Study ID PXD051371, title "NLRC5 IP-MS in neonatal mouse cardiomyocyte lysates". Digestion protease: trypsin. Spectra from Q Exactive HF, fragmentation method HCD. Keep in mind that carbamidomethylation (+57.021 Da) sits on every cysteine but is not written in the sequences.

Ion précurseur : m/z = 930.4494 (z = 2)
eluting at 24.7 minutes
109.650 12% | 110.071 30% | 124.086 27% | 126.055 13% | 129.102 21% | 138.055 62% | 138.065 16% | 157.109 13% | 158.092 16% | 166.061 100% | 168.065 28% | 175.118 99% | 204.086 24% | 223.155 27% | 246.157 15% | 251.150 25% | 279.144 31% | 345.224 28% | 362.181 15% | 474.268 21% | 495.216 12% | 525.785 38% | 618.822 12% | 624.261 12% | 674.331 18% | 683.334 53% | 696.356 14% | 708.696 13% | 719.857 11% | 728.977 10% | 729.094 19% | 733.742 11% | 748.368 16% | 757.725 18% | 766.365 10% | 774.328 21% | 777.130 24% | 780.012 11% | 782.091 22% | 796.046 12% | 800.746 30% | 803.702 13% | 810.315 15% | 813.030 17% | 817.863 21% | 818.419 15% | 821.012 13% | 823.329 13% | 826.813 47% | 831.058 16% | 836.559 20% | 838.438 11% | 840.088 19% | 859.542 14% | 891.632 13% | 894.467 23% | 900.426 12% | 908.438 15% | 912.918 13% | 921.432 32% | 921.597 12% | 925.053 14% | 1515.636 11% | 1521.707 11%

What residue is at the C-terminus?
R, that is, arginine.

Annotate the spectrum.
b1	166.061
y1	175.118
y11^2	683.334
y8^2	525.785
precursor-18^2	921.432
b2	279.144
immonium H	110.071
y3	345.224
a2	251.150
y7	894.467
y4	474.268
y11-18^2	674.331
y6-18	748.368
y1-17	158.092
a1	138.065
b7	810.315
b3-18	362.181
y2	246.157
y1-18	157.109
b4	495.216
y10^2	618.822
b5	624.261
y6	766.365

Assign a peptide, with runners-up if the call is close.
[+27.9949]-HITDEADRKYEEVAR
Probability correct: 85%
Close rivals: something else 15%